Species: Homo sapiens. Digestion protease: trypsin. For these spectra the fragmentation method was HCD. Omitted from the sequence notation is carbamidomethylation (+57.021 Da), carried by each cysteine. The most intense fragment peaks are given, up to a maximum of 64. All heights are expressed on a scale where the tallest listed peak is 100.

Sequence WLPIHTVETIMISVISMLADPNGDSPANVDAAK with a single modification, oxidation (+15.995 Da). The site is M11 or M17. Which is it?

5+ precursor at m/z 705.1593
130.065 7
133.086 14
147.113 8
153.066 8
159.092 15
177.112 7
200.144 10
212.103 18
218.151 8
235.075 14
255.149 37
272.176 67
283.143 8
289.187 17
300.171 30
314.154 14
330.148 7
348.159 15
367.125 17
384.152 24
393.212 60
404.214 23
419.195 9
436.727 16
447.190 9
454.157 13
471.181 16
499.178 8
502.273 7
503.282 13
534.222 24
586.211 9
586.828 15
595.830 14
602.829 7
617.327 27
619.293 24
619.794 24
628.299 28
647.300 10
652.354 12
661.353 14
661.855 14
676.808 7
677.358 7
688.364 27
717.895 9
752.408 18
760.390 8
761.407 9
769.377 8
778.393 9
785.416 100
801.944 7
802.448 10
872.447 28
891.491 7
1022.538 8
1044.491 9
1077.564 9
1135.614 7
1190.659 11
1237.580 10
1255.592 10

Ion evidence (b_11^2+ at 661.353, b_12^2+ at 717.895 and b_13^2+ at 761.407) fits M17, not M11. Result: site M17, WLPIHTVETIMISVISM[Oxidation]LADPNGDSPANVDAAK.

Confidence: 98%
Fragment annotation: 147.11 y_1, 218.15 y_2, 289.19 y_3, 404.21 y_4, 503.28 y_5, 617.33 y_6, 688.36 y_7, 785.42 y_8, 393.21 y_8^2+, 872.45 y_9, 436.73 y_9^2+, 1044.49 y_11, 1255.59 y_13, 628.30 y_13^2+, 300.17 b_2, 1190.66 b_10, 595.83 b_10^2+, 661.35 b_11^2+, 717.90 b_12^2+, 761.41 b_13^2+, 1237.58 y_13-H2O, 619.29 y_13-H2O^2+, 676.81 y_14-H2O^2+, 586.83 b_10-H2O^2+, 652.35 b_11-H2O^2+, 752.41 b_13-H2O^2+, 801.94 b_14-H2O^2+, 272.18 a_2, 212.10 internal PN, 235.08 internal SM[Oxidation], 283.14 internal PAN, 330.15 internal ISM[Oxidation]-H2O, 348.16 internal ISM[Oxidation], 384.15 internal DPNG, 419.20 internal SM[Oxidation]LA, 447.19 internal M[Oxidation]LAD, 471.18 internal PNGDS, 677.36 internal PIHTVE, 159.09 immonium W, 619.79 y_13-H2O^2+ isotope, 661.86 b_11^2+ isotope, 802.45 b_14-H2O^2+ isotope